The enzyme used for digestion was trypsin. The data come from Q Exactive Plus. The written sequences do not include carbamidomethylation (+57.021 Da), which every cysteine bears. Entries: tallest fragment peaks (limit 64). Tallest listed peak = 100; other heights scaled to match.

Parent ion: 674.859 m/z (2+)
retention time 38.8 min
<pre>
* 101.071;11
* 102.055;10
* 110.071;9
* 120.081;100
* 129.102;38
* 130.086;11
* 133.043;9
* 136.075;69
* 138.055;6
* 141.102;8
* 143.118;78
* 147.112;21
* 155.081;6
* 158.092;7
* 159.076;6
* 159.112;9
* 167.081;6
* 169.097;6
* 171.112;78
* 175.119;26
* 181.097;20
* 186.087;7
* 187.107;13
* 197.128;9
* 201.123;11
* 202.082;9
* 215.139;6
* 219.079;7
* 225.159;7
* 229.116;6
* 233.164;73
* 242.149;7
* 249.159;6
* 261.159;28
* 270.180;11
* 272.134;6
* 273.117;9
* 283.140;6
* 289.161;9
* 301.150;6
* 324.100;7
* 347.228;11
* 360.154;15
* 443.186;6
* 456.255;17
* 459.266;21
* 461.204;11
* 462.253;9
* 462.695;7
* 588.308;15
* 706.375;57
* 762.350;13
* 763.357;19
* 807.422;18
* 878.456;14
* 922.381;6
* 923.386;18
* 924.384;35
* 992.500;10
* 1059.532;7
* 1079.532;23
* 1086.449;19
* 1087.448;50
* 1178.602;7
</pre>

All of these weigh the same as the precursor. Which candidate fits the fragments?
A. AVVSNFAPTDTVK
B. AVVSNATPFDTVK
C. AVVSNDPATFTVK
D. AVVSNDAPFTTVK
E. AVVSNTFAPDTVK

AVVSNATPFDTVK, choice B. The number of matched b and y ions is 9 for A, 11 for B, 8 for C, 8 for D and 9 for E.

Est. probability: 99%
Marked peaks: 120.081 (Imm-F) | 129.102 (y1-H2O) | 130.086 (y1-NH3) | 143.118 (a2) | 147.112 (y1) | 171.112 (b2) | 270.180 (b3) | 273.117 (internal SNA) | 283.140 (internal VSN-H2O) | 301.150 (internal VSN) | 347.228 (y3) | 360.154 (internal PFD) | 461.204 (internal TPFD) | 462.253 (y4) | 706.375 (y6) | 807.422 (y7) | 878.456 (y8) | 992.500 (y9) | 1079.532 (y10) | 1178.602 (y11)